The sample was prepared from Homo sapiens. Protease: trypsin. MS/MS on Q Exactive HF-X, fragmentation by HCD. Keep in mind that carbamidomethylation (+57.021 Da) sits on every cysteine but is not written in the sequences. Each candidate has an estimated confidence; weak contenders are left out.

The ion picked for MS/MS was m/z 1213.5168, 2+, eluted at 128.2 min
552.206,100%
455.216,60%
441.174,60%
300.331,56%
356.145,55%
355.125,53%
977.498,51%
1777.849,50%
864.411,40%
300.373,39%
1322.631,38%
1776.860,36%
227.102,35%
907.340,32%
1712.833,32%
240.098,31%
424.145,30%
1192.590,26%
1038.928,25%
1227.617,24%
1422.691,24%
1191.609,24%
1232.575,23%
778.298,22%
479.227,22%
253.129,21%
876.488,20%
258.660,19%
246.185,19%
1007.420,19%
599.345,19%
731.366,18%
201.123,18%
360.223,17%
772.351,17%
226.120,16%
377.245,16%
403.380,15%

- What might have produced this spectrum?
  [-17.0265]-QQDS[+79.9663]QPEEVMDVLEM[+15.9949]VENVK - 99%

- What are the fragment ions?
  internal QP	226.120
internal PE	227.102
b2	240.098
y2	246.185
b3	355.125
internal PEE	356.145
y3	360.223
b4-98	424.145
internal PEEV	455.216
b5-98	552.206
b7-98	778.298
y7	864.411
b8-98	907.340
y8	977.498
y10	1191.609
y11	1322.631
y15-64	1712.833
y15	1776.860
y15+i	1777.849

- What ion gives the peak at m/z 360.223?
  The peak at m/z 360.223 is y3: the last 3 residues (NVK), charge 1+.

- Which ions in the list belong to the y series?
  y2, y3, y7, y8, y10, y11 and y15.

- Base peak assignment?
  m/z 552.206 is b5-98: the first 5 residues (QQDSQ), charge 1+ after loss of phosphoric acid.